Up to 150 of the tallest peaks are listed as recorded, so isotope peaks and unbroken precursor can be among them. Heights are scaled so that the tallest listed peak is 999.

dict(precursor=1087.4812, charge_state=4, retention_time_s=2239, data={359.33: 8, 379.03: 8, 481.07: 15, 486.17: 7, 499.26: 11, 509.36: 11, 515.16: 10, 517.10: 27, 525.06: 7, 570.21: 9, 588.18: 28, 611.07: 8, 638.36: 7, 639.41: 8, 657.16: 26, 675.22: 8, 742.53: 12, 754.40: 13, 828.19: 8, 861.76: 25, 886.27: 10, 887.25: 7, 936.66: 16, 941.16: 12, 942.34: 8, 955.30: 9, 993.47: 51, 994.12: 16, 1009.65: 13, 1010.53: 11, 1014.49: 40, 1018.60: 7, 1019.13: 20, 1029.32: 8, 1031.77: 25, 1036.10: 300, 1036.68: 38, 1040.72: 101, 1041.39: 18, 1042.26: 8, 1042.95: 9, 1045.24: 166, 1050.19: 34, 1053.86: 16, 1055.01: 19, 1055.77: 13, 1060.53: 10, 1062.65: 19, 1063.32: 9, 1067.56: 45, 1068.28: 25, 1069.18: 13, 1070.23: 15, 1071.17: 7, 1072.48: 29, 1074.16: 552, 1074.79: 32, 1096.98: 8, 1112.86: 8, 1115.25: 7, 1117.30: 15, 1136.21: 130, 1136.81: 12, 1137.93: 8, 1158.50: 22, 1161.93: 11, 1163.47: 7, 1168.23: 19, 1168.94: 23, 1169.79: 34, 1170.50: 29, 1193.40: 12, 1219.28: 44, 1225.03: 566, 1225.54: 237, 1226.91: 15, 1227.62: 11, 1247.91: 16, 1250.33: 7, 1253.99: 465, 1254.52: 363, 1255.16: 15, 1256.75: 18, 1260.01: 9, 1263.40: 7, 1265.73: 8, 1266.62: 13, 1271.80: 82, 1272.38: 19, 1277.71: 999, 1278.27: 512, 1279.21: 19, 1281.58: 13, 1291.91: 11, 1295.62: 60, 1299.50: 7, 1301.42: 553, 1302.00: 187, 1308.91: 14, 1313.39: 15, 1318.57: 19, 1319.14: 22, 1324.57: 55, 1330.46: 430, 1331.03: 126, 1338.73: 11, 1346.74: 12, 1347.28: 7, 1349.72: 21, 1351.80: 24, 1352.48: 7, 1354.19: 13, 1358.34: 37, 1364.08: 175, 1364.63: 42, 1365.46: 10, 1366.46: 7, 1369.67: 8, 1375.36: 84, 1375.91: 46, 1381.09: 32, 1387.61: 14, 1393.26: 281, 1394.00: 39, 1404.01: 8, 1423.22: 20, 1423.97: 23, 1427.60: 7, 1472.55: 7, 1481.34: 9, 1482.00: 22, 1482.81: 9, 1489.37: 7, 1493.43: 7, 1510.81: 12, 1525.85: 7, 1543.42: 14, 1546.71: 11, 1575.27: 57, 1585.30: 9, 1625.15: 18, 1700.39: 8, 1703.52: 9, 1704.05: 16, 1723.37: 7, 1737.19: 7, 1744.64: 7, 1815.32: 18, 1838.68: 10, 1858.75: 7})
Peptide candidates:
#1 GISTSAASPAVGTVGMDM[+15.9949]DEDDDFSKWNFYYSPQSSPDKK [75%]
#2 GISTSAASPAVGTVGM[+15.9949]DMDEDDDFSKWNFYYSPQSSPDKK [20%]
Protein: Apolipoprotein B-100 (APOB, P04114)
Organism: Homo sapiens
Peaks accounted for, taking the likeliest candidate:
y22++	1349.72
y23++	1423.22
y26+++	1050.19
y30+++	1168.94
y32+++	1225.03
y33+++	1253.99
y34+++	1277.71
y36+++	1330.46
y37+++	1364.08
y38+++	1393.26
b6	517.10
b7	588.18
b27++	1394.00
y34-H2O+++	1271.80
a13	1072.48
y29+++ or y10	1136.21
b26++ or y35+++	1301.42

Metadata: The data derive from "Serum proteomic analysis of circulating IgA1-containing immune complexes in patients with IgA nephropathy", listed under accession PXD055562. The sample derives from Homo sapiens. Protease used: trypsin. Acquisition instrument: LTQ Orbitrap Velos. Expect fragment mass errors of up to 0.5 m/z.